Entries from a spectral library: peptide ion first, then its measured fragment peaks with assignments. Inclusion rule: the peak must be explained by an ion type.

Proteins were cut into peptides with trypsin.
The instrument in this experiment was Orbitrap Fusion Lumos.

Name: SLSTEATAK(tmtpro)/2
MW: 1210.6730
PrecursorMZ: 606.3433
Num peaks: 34
171.076 14 int. ST-H2O
173.128 41 a(2)
189.087 7 int. ST
201.087 4 int. EA
201.123 30 b(2)
203.103 4 int. TE-CO
231.097 11 int. TE
270.144 16 b(3)-H2O
284.124 6 int. TEA-H2O
288.155 10 b(3)
300.119 22 int. STE-H2O
302.134 7 int. TEA
305.213 5 whole tag
318.128 9 int. STE
338.718 8 y(4)-H2O(2+)
371.193 13 b(4)-H2O
389.167 5 int. STEA
451.319 88 y(1)
497.281 4 y(7)-H2O(2+)
500.234 6 b(5)-H2O
518.244 2 b(5)
522.356 95 y(2)
571.271 2 b(6)-H2O
589.282 1 b(6)
623.404 100 y(3)
672.320 2 b(7)-H2O
676.431 13 y(4)-H2O
694.441 83 y(4)
805.471 9 y(5)-H2O
823.483 26 y(5)
906.519 3 y(6)-H2O
924.531 9 y(6)
993.555 2 y(7)-H2O
1011.564 9 y(7)
Confidence in the match: 0.99

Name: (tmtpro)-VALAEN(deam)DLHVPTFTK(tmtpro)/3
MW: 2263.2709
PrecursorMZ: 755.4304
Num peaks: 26
110.071 57 imm. H
223.155 6 int. LH-CO
237.133 6 int. HV
251.150 6 int. LH
305.214 8 whole tag
350.218 4 y(3)(2+)
360.103 4 int. EN(deam)D
376.287 6 a(1)
404.282 18 b(1)
451.319 22 y(1)
475.319 14 b(2)
552.365 19 y(2)
588.403 19 b(3)
634.842 46 b(9)(2+)
659.440 20 b(4)
684.377 6 b(10)(2+)
699.433 14 y(3)
788.481 19 b(5)
800.482 12 y(4)
879.525 5 y(5)-H2O
897.534 100 y(5)
903.512 5 b(6)
996.603 5 y(6)
1018.536 51 b(7)
1131.619 56 b(8)
1268.685 4 b(9)
Confidence in the match: 0.99

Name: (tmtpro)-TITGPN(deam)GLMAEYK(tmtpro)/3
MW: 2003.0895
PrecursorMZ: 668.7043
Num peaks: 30
201.087 6 int. AE
203.085 8 int. MA
213.087 7 int. PN(deam)
270.108 28 int. GPN(deam)
305.214 13 whole tag
327.130 13 int. GPN(deam)G
332.127 7 int. MAE
383.192 7 int. PN(deam)GL
406.262 27 b(1)
451.320 87 y(1)
501.336 8 b(2)-H2O
519.346 57 b(2)
602.383 16 b(3)-H2O
614.383 100 y(2)
620.394 68 b(3)
659.405 18 b(4)-H2O
677.416 86 b(4)
725.415 11 y(3)-H2O
743.426 51 y(3)
796.452 3 y(4)-H2O
814.463 54 y(4)
889.494 12 b(6)
918.523 13 a(7)
928.503 3 b(7)-H2O
945.505 27 y(5)
946.516 97 b(7)
1031.605 9 a(8)
1041.590 8 b(8)-H2O
1059.599 37 b(8)
1190.641 5 b(9)
Confidence in the match: 0.99